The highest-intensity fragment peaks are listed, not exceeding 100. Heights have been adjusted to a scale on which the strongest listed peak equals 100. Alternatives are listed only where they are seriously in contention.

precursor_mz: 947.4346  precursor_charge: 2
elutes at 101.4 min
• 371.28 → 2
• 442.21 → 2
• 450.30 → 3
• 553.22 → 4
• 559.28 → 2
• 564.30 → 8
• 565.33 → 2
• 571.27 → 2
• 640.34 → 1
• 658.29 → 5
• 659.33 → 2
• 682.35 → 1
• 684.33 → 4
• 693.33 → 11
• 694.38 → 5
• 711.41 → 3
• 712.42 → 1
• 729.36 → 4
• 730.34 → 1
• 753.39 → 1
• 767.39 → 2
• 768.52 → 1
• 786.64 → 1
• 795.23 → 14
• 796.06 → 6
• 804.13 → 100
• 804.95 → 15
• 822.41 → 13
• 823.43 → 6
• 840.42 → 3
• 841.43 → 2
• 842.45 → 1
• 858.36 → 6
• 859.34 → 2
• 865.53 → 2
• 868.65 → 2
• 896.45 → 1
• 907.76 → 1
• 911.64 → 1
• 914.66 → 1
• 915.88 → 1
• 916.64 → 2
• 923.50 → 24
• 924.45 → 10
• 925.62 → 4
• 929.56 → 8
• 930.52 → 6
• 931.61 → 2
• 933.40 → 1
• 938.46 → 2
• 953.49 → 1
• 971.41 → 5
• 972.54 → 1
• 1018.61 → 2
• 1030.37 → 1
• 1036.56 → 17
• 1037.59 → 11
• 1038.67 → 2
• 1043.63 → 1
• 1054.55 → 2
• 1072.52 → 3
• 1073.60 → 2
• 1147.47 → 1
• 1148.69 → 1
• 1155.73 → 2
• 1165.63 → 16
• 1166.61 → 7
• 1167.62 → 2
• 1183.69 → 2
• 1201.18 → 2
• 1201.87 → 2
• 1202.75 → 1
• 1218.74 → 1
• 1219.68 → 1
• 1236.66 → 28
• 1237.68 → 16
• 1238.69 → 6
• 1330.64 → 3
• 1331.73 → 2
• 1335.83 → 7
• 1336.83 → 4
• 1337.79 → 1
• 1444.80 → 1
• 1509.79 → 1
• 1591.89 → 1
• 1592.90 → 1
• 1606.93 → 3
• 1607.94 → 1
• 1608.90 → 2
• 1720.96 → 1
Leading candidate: TGEPC[+71.0371]VAELTEENFQR
Confidence: highly likely, 90%
Mods: propionamide on C5
Molecular formula: C79H124N22O30S
Calculated monoisotopic mass: 1892.8574 Da
Intensity explained: 72%
Cleavages seen: 11 of 15
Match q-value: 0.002
Protein: ELKS/Rab6-interacting/CAST family member 1 (ERC1, Q8IUD2)
Location: 254-269
Taxon: Homo sapiens
Precursor neutral mass: 1892.855 Da
Stretches of unproven order: T1-G2, P4-C5, F14-R16
Peak annotations: 804.13 y13++; 1236.66 y10+; 923.50 y7+; 1036.56 y8+; 1237.68 y10+ isotope; 1165.63 y9+; 822.41 y6+; 693.33 y5+; 1037.59 y8+ isotope; 924.45 y7+ isotope; 564.30 y4+; 1166.61 y9+ isotope; 1335.83 y11+; 858.36 b8+; 823.43 y6+ isotope; 658.29 b6+; 971.41 b9+; 694.38 y5+ isotope; 729.36 b7+; 1336.83 y11+ isotope; 840.42 b8-H2O+; 450.30 y3+; 711.41 b7-H2O+; 1606.93 y13+; 1330.64 b12+; 1072.52 b10+; 859.34 b8+ isotope; 1331.73 b12+ isotope; 565.33 y4+ isotope; 868.65 y14++; 659.33 b6+ isotope; 1183.69 b11-H2O+; 1073.60 b10+ isotope; 841.43 b8-H2O+ isotope; 1607.94 y13+ isotope; 730.34 b7+ isotope; 972.54 b9+ isotope; 712.42 b7-H2O+ isotope

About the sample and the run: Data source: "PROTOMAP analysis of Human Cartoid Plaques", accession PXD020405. The sample comes from Homo sapiens. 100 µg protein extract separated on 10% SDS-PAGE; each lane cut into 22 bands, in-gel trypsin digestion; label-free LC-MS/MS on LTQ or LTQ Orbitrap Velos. Sample details: material: carotid atherosclerotic plaque tissue; clinical group: carotid atherosclerosis; method: SDS-PAGE in-gel tryptic digest, label-free LC-MS/MS; fraction: gel band 4. The proteins were cleaved with trypsin. Fragmentation | CID. MS2 resolution: low (0.5 m/z tolerance).